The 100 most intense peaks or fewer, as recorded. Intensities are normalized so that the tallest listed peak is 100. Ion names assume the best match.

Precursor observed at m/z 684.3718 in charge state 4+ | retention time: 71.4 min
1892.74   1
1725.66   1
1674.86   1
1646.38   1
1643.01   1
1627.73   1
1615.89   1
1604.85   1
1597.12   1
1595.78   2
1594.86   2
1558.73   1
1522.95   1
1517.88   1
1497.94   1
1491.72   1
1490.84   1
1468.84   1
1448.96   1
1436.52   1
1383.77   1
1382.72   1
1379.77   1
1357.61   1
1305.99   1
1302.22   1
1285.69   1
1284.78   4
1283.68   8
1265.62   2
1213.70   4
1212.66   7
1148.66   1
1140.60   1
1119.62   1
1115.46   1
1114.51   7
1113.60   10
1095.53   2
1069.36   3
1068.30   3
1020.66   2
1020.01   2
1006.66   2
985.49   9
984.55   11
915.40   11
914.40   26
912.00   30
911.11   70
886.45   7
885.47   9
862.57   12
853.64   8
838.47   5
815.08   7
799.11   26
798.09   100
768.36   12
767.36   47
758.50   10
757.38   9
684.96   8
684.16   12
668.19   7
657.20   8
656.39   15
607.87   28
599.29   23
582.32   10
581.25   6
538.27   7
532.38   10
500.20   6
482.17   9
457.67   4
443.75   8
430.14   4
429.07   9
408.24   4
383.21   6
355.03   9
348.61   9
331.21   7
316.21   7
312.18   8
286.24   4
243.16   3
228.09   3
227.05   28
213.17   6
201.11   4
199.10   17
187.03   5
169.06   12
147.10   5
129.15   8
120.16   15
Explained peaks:
y1 147.10
y3 331.21
y6 656.39
y7 757.38
y8 885.47
y8^2 443.75
y9 984.55
y10 1113.60
y11 1212.66
y12 1283.68
y15 1594.86
y15^2 798.09
y15^3 532.38
y16^2 862.57
y17^2 911.11
y17^3 607.87
b2 243.16
b4 500.20
b5 599.29
b6^2 348.61
b7 767.36
b8 914.40
b8^2 457.67
y1-18 129.15
y2-17 201.11
y16-18^2 853.64
b4-18 482.17
b5-18 581.25
b5-17 582.32
imm. F 120.16
y6 M+1 657.20
b7 M+1 768.36
b8 M+1 915.40
y9 M+1 985.49
y10 M+1 1114.51
y11 M+1 1213.70
y12 M+1 1284.78
Assignment: NKQEVPAFPEPDVAVEVKTPLDLAK (very strong, 99%)
Mods: none | Molecular formula: C124H200N30O39 | Calculated mass: 2733.4589 Da | Precursor error: -0.3 ppm | Matched intensity: 66% | Bonds covered: 17 of 24 | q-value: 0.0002 | Source protein: Activating signal cointegrator 1 (Trip4, Q9QXN3) | Protein positions: 111-135 | Measured neutral mass: 2733.458 Da | Order taken from the database: N1-K2, Q3-E4, P11-V13, P20-D22, L23-A24

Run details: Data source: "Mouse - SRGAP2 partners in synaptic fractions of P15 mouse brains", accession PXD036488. The material is from Mus musculus. Sample details: strain: Swiss; material: brain synaptic membrane fraction; time: postnatal day 15; extract: co-immunoprecipitation, on-bead tryptic digest. Cleaved with trypsin. The mass spectrometer used was Orbitrap Fusion, with HCD as the fragmentation method. Fragment masses are of low resolution, good to about 0.5 m/z.